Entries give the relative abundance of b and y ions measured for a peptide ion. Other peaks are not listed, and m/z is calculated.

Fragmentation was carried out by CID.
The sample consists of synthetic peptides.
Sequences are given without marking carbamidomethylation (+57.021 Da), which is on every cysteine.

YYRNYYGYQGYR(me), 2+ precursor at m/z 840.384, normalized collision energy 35
-----
327.134 [20] = b2
352.198 [30] = y2
379.185 [30] = y6^2+
409.219 [150] = y3
483.235 [300] = b3
490.717 [10] = b7^2+
537.278 [220] = y4
572.248 [30] = b8^2+
597.278 [190] = b4
599.270 [60] = y9^2+
636.278 [60] = b9^2+
664.788 [130] = b10^2+
677.320 [220] = y10^2+
700.341 [260] = y5
746.320 [10] = b11^2+
757.363 [929] = y6
758.852 [200] = y11^2+
760.341 [150] = b5
920.426 [879] = y7
923.405 [350] = b6
980.426 [180] = b7
1083.489 [480] = y8
1143.489 [380] = b8
1197.532 [999] = y9
1271.548 [410] = b9
1328.569 [310] = b10
1353.633 [10] = y10
1491.633 [579] = b11
-----

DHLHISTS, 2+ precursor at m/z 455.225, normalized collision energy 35
-----
207.098 [370] = y2
253.093 [400] = b2
272.640 [20] = y5^2+
294.130 [170] = y3
308.664 [999] = b5^2+
329.182 [50] = y6^2+
352.180 [380] = b6^2+
366.177 [160] = b3
397.711 [420] = y7^2+
402.704 [919] = b7^2+
407.214 [380] = y4
503.236 [370] = b4
544.273 [120] = y5
616.320 [909] = b5
657.357 [390] = y6
703.352 [480] = b6
794.416 [90] = y7
804.400 [120] = b7
-----

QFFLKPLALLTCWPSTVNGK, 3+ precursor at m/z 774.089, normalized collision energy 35
-----
276.134 [30] = b2
303.166 [20] = y6^2+
318.177 [100] = y3
351.693 [50] = y7^2+
417.246 [40] = y4
423.203 [30] = b3
444.732 [50] = y8^2+
473.281 [20] = b8^2+
518.293 [140] = y5
524.748 [50] = y9^2+
529.823 [60] = b9^2+
536.287 [60] = b4
575.271 [120] = y10^2+
586.366 [140] = b10^2+
605.325 [90] = y6
631.814 [90] = y11^2+
636.889 [190] = b11^2+
664.382 [60] = b5
688.356 [20] = y12^2+
702.378 [999] = y7
716.905 [90] = b12^2+
723.874 [70] = y13^2+
761.434 [40] = b6
809.944 [170] = b13^2+
828.943 [40] = y15^2+
858.471 [60] = b14^2+
874.519 [40] = b7
888.457 [480] = y8
892.990 [30] = y16^2+
901.987 [30] = b15^2+
945.556 [50] = b8
949.532 [30] = y17^2+
952.511 [100] = b16^2+
1002.045 [110] = b17^2+
1023.066 [120] = y18^2+
1048.488 [709] = y9
1058.640 [130] = b9
1087.577 [60] = b19^2+
1096.600 [110] = y19^2+
1149.536 [180] = y10
1171.724 [70] = b10
1262.620 [30] = y11
1272.771 [30] = b11
1432.802 [20] = b12
-----

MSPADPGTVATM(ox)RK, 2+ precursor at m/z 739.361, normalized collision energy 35
-----
387.170 [10] = b4
488.766 [350] = y9^2+
502.197 [270] = b5
546.279 [40] = y10^2+
551.297 [20] = y4
599.249 [20] = b6
622.334 [60] = y5
630.324 [519] = y12^2+
656.271 [10] = b7
666.308 [20] = b13^2+
673.840 [40] = y13^2+
721.403 [170] = y6
757.319 [20] = b8
856.387 [20] = b9
976.524 [999] = y9
1091.551 [40] = y10
1259.641 [10] = y12
-----

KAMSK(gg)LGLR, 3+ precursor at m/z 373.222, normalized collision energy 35
-----
173.116 [20] = y3^2+
175.119 [50] = y1
200.139 [30] = b2
229.658 [40] = y4^2+
288.203 [80] = y2
331.180 [240] = b3
345.224 [999] = y3
350.727 [60] = y5^2+
387.221 [330] = b6^2+
394.243 [110] = y6^2+
415.731 [110] = b7^2+
418.212 [70] = b4
458.309 [330] = y4
459.763 [120] = y7^2+
472.273 [40] = b8^2+
495.282 [70] = y8^2+
660.350 [30] = b5
-----

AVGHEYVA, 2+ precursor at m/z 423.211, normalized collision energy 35
-----
171.113 [20] = b2
189.123 [50] = y2
329.153 [20] = b6^2+
365.193 [999] = b4
378.687 [759] = b7^2+
387.693 [20] = y7^2+
657.299 [260] = b6
675.310 [90] = y6
756.367 [559] = b7
-----

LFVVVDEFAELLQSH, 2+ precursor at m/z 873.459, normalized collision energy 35
-----
261.160 [70] = b2
360.228 [230] = b3
371.167 [450] = y3
459.297 [190] = b4
484.251 [599] = y4
537.267 [40] = y9^2+
558.365 [270] = b5
597.336 [649] = y5
644.314 [20] = y11^2+
673.392 [130] = b6
726.378 [849] = y6
743.383 [130] = y13^2+
797.415 [699] = y7
802.435 [270] = b7
816.917 [50] = y14^2+
944.484 [599] = y8
949.503 [460] = b8
1020.540 [440] = b9
1073.526 [300] = y9
1149.583 [629] = b10
1188.553 [889] = y10
1262.667 [869] = b11
1287.622 [609] = y11
1375.751 [999] = b12
1386.690 [300] = y12
1485.758 [100] = y13
1503.809 [140] = b13
1590.841 [60] = b14
-----

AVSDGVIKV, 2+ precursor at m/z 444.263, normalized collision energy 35
-----
171.113 [240] = b2
246.181 [190] = y2
258.145 [30] = b3
359.265 [110] = y3
373.172 [30] = b4
385.724 [519] = b8^2+
408.745 [20] = y8^2+
430.193 [10] = b5
458.334 [10] = y4
515.355 [60] = y5
529.262 [100] = b6
630.382 [50] = y6
642.346 [420] = b7
717.414 [999] = y7
770.441 [320] = b8
-----